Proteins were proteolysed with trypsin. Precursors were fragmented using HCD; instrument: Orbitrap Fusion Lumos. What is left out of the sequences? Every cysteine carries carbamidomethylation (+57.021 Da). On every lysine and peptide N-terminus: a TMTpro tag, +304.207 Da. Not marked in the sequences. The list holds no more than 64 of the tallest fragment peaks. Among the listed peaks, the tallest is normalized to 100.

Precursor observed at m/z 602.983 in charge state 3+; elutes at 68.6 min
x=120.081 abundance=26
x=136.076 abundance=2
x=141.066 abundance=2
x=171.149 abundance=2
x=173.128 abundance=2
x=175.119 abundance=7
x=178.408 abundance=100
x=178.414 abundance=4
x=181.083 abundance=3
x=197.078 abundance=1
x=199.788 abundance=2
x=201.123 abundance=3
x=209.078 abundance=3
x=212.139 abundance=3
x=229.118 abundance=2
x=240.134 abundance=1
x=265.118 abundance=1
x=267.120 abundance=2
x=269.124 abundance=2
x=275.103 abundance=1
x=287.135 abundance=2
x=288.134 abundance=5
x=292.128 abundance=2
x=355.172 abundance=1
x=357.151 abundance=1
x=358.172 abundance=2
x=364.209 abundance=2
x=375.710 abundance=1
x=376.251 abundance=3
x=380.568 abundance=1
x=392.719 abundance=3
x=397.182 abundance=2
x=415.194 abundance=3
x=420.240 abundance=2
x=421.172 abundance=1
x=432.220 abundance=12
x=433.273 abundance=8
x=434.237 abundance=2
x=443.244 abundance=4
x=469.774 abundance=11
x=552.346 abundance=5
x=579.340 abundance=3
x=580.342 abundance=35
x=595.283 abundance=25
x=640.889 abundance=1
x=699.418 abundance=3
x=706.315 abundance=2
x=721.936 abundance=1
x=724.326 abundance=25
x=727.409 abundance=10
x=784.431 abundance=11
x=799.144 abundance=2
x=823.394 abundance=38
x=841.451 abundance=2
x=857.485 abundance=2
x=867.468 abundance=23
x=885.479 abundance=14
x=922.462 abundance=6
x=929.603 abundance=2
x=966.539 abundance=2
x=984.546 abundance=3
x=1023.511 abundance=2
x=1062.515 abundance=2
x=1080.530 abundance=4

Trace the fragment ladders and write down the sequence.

Given a precursor m/z of 602.983 and a charge of 3+, the neutral mass equals 1805.927 Da.

y ions: C-terminus first, starting mass water plus a proton (19.018):
y1 175.119: +156.101 = R
y ion 432.220: +257.101 = possibly A + W, or C(+57.02) + P, or E + Q (order not shown)
y ion 595.283: +163.063 = Y
y ion 724.326: +129.043 = E
y ion 823.394: +99.068 = V
y ion 922.462: +99.068 = V
y ion 1023.511: +101.049 = T
y ion 1080.530: +57.019 = G
Subtracting the last y ion from MH+: 726.40 = an unresolved gap

b ions, from the N-terminus, starting at a proton (1.007):
b1 376.251: +375.244 = A with the terminal +304.21
b2 433.273: +57.022 = G
b3 580.342: +147.069 = F
b4 727.409: +147.067 = F
b5 784.431: +57.022 = G
b6 885.479: +101.048 = T
b7 984.546: +99.067 = V

The steps fix AGFFGTVVEY(257.101 Da)R, where a mass stands for residues that they leave open.

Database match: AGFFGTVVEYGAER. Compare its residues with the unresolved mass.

257.101 Da is GAE, whose residues add up to 257.101.
Calculated mass 1805.927 Da; observed 1805.927 Da.

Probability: 99%
Ion assignments:
175.119	y1
432.220	y4
595.283	y5
724.326	y6
823.394	y7
922.462	y8
1023.511	y9
1080.530	y10
376.251	b1
433.273	b2
580.342	b3
727.409	b4
784.431	b5
885.479	b6
984.546	b7
287.135	y2-NH3
358.172	y3-NH3
415.194	y4-NH3
706.315	y6-H2O
1062.515	y10-H2O
867.468	b6-H2O
966.539	b7-H2O
552.346	a3
699.418	a4
857.485	a6
173.128	internal TV-CO
201.123	internal TV
229.118	internal VE
292.128	internal YGA
421.172	internal EYGA
120.081	F immonium
136.076	Y immonium